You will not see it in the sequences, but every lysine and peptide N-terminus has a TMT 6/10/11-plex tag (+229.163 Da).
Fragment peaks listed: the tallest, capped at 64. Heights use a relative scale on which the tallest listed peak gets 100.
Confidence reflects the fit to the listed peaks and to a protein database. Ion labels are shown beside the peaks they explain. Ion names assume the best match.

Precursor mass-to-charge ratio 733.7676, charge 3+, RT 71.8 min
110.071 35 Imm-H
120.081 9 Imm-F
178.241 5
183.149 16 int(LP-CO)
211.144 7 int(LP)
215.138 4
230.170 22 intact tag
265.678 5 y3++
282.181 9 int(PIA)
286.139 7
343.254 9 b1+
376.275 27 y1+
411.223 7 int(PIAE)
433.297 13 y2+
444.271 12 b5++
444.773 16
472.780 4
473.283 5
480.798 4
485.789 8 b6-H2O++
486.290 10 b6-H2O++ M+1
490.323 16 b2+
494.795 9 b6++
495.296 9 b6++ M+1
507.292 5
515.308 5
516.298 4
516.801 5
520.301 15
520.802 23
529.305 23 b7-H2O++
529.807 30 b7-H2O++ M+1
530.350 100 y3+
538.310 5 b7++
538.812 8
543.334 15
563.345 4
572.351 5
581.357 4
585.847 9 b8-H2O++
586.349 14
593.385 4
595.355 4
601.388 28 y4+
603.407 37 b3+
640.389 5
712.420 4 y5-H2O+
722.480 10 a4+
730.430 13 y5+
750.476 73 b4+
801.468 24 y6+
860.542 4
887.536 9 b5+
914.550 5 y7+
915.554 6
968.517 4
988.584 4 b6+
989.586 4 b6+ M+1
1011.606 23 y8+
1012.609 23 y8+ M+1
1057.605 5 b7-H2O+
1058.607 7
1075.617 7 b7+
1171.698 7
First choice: LFLFHTSLPIAEAPGK (99%)
Calculated monoisotopic mass: 2198.2869 Da; Matched intensity: 78%; Backbone bonds with an ion: 15 of 15; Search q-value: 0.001; Protein: Protein transport protein Sec24C (SEC24C, P53992); Organism: Homo sapiens; Residues the ladder does not order: none

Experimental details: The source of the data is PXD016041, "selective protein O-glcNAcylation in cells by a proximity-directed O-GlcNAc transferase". Species of origin: Homo sapiens. Proteolytic enzyme: trypsin. The mass spectrometer used was LTQ Orbitrap, with HCD as the fragmentation method.